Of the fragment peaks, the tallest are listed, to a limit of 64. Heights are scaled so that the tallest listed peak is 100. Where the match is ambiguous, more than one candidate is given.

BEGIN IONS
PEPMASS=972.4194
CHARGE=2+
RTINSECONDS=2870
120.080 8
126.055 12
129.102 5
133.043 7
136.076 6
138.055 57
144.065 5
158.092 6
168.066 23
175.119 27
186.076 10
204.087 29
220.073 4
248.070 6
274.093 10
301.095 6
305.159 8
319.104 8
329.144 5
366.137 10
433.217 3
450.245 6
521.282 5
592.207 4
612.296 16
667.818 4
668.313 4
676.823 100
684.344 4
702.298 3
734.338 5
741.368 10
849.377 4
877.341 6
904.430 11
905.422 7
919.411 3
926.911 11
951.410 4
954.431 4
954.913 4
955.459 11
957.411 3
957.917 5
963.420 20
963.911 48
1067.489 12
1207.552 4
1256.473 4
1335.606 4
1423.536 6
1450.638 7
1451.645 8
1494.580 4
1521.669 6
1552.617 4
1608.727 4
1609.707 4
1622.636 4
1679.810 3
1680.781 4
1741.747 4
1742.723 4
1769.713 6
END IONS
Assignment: C(cam)SASADERYYGYAGAFR
How sure: almost certain, 99%
Modifications: carbamidomethylation on C1
Chemical formula: C84H118N24O28S
Theoretical neutral mass: 1942.8268 Da
Error: -1.3 ppm
Explained intensity: 61%
Bonds covered: 13 of 16
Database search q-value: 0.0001
Measured neutral mass: 1942.824 Da
Order not fixed by the main ion series: C1-S2, S4-A5, G14-A15
Marked peaks:
175.119 y1
450.245 y4
521.282 y5
684.344 y6
741.368 y7
904.430 y8
1067.489 y9
612.296 y10²⁺
676.823 y11²⁺
734.338 y12²⁺
248.070 b2
319.104 b3
592.207 b6
877.341 b8
1423.536 b12
1494.580 b13
1622.636 b15
1769.713 b16
158.092 y1-NH3
305.159 y2-NH3
433.217 y4-NH3
1335.606 y11-NH3
667.818 y11-H2O²⁺
668.313 y11-NH3²⁺
1450.638 y12-NH3
1521.669 y13-NH3
1608.727 y14-NH3
301.095 b3-H2O
133.043 a1
220.073 a2
963.420 p-H2O²⁺
963.911 p-NH3²⁺
120.080 imm F
136.076 imm Y
1451.645 y12-NH3 M+1

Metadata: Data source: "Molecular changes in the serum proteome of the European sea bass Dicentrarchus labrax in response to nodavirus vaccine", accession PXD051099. In terms of species, the sample is from Dicentrarchus labrax. Experimental condition: material: blood serum. Protein cleavage by trypsin. The measurements were made on Orbitrap Exploris 480.